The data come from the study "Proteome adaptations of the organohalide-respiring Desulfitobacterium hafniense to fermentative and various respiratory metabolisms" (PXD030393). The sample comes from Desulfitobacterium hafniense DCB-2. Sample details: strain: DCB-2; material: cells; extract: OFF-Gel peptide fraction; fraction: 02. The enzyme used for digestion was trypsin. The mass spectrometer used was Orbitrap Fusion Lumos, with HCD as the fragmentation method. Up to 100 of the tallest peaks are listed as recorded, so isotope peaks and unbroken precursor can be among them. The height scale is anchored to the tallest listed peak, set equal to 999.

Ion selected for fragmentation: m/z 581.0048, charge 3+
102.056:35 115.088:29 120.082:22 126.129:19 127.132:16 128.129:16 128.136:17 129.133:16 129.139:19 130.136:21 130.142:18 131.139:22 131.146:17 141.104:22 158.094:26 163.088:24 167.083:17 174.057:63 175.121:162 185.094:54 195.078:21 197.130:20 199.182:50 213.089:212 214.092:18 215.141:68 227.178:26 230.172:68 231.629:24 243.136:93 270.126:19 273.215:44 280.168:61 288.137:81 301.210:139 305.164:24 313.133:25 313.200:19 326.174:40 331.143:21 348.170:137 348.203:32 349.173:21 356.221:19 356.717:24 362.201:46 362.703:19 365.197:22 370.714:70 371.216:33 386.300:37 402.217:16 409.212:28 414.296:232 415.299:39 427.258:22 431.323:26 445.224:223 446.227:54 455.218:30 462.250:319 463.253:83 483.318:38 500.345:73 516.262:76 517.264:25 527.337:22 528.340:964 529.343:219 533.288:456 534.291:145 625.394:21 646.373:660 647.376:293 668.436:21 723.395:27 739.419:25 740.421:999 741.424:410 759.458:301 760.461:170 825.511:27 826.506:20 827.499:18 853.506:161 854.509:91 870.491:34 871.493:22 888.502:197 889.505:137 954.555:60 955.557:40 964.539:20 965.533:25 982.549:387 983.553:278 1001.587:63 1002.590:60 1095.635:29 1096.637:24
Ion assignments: 175.121 is y1 +R, 365.197 is y2 +W[Trp->Kynurenin], 462.250 is y3 +P, 231.629 is y3²⁺, 533.288 is y4 +A, 646.373 is y5 +I, 759.458 is y6 +I, 888.502 is y7 +E, 1001.587 is y8 +L, 301.210 is b1 +[TMT6plex]-A, 414.296 is b2 +L, 528.340 is b3 +N, 625.394 is b4 +P, 740.421 is b5 +D, 853.506 is b6 +L, 982.549 is b7 +E, 1095.635 is b8 +I, 158.094 is y1-NH3, 348.170 is y2-NH3, 445.224 is y3-NH3, 516.262 is y4-NH3, 870.491 is y7-H2O, 723.395 is b5-NH3, 964.539 is b7-H2O, 273.215 is a1, 386.300 is a2, 500.345 is a3, 825.511 is a6, 954.555 is a7, 185.094 is internal-PD-CO, 199.182 is internal-II-CO, 213.089 is internal-PD, 215.141 is internal-LE-CO, 227.178 is internal-II, 243.136 is internal-LE, 288.137 is internal-PW[Trp->Kynurenin], 326.174 is internal-PDL, 356.221 is internal-LEI, 427.258 is internal-EIIA, 455.218 is internal-PDLE, 102.056 is imm(E), 230.172 is whole tag, 126.129 is tag reporter, 127.132 is tag reporter, 128.129 is tag reporter, 128.136 is tag reporter, 129.133 is tag reporter, 129.139 is tag reporter, 130.136 is tag reporter, 130.142 is tag reporter, 131.139 is tag reporter, 131.146 is tag reporter, 214.092 is internal-PD+i, 349.173 is y2-NH3+i, 415.299 is b2+i, 446.227 is y3-NH3+i, 463.253 is y3+i, 517.264 is y4-NH3+i, 529.343 is b3+i, 534.291 is y4+i, 647.376 is y5+i, 741.424 is b5+i, 760.461 is y6+i, 854.509 is b6+i, 871.493 is y7-H2O+i, 889.505 is y7+i, 955.557 is a7+i, 983.553 is b7+i, 1002.590 is y8+i, 1096.637 is b8+i
Peptide: [TMT6plex]-ALNPDLEIIAPW[Trp->Kynurenin]R
Certainty: 90%
PTMs: a TMT 6/10/11-plex tag on the N-terminus and oxidation to kynurenine on W12
Chemical formula: C77[13C]4H130N19[15N]O22
Matched intensity: 91%
Protein: Argininosuccinate synthase (argG, B8FWX2)
Protein's organism: Desulfitobacterium hafniense